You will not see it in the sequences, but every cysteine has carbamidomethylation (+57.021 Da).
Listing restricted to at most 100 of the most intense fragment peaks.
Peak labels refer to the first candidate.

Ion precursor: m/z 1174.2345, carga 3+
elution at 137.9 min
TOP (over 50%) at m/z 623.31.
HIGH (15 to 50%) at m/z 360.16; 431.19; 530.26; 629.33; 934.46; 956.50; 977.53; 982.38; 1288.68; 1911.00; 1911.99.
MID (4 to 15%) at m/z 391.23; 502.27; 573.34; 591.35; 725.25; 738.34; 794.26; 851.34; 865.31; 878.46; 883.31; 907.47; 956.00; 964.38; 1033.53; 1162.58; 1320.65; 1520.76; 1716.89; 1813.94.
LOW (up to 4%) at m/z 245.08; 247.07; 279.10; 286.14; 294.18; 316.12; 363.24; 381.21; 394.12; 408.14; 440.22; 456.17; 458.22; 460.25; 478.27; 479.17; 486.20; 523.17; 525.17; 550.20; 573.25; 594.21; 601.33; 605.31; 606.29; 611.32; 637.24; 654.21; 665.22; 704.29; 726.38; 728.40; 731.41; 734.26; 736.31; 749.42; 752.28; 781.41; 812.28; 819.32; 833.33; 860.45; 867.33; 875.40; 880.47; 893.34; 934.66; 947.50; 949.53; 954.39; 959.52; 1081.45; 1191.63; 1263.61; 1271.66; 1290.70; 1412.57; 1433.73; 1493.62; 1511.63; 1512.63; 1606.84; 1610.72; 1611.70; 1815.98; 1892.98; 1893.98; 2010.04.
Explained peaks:
DE internal 245.08
b2 247.07
DY internal 279.10
DAV internal 286.14
VPP internal 294.18
DEA internal 316.12
PFD internal 360.16
PPVS internal 381.21
VPPP internal 391.23
DYD internal 394.12
YDE internal 408.14
PFDA internal 431.19
PPPVS internal 478.27
YDEA internal 479.17
DYDE internal 523.17
b4 525.17
PFDAV internal 530.26
PPPVSI internal 591.35
y5-H2O 605.31
y5-NH3 606.29
y5 623.31
PFDAVV internal 629.33
b5 654.21
b6 725.25
y6 738.34
b7-H2O 794.26
b7 812.28
b8-H2O 865.31
b8 883.31
y17++ 907.47
y8 934.46
a9 954.39
y18++ 956.00
y18++ iso1 956.50
b9-H2O 964.38
b9 982.38
y9 1033.53
y10 1162.58
y11 1263.61
y12 1320.65
b13 1412.57
y13 1433.73
b14-H2O 1493.62
b14 1511.63
b14 iso1 1512.63
y14 1520.76
b15 1610.72
y16 1716.89
y17 1813.94
y18-H2O 1892.98
y18-NH3 1893.98
y18 1911.00
y19 2010.04
Peptide: MDYDEASAVPFDAVVPPPVSIGTEVPVDPSTYR - 99%
Modified residues: none | Error: +1.7 ppm | Explained intensity: 72% | Cleavages seen: 21 of 32 | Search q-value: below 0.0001 | Protein: Uncharacterized protein (LtaPh_2624200, A0A640KK23) | Protein positions: 173-205 | Organism: Leishmania tarentolae | Precursor neutral mass: 3519.682 Da | Residues the ladder does not order: M1-D2, Y3-D4, P10-A13, P18-V19, P26-V27, P29-R33

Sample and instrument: Species listed for the study: Leishmania tarentolae and Trypanosoma cruzi cruzi. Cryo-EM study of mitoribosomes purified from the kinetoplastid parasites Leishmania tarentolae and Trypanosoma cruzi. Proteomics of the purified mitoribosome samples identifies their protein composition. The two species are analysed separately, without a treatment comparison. The protein sample was treated with trypsin for digestion. Acquired on Q Exactive with HCD.